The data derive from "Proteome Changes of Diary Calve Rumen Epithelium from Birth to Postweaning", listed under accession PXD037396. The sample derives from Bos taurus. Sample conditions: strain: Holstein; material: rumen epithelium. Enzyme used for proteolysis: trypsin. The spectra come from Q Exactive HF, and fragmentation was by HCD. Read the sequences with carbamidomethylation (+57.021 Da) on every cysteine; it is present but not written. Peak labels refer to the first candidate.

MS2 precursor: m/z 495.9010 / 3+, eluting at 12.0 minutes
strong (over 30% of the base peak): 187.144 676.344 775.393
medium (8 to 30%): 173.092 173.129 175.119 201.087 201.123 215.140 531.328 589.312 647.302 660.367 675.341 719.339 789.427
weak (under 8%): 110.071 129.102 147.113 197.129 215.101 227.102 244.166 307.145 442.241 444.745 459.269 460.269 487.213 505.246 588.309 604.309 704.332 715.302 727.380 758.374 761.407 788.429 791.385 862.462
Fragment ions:
ion	m/z
y1+ +K	147.113
y2+ +C	307.145
y6+	715.302
y1-H2O+	129.102
Peptide: KPQVCSASSSFCK (0.90)
PTMs: only the fixed ones
Molecular formula: C61H100N18O21S2
Mass error: +4.0 ppm
Intensity explained: 5%
Cleavages seen: 3 of 12
Protein match: Lymphocyte antigen 6D (LY6D, Q148C3)
Neutral mass: 1484.681 Da
Order not shown by the fragments: K1-A7, S8-F11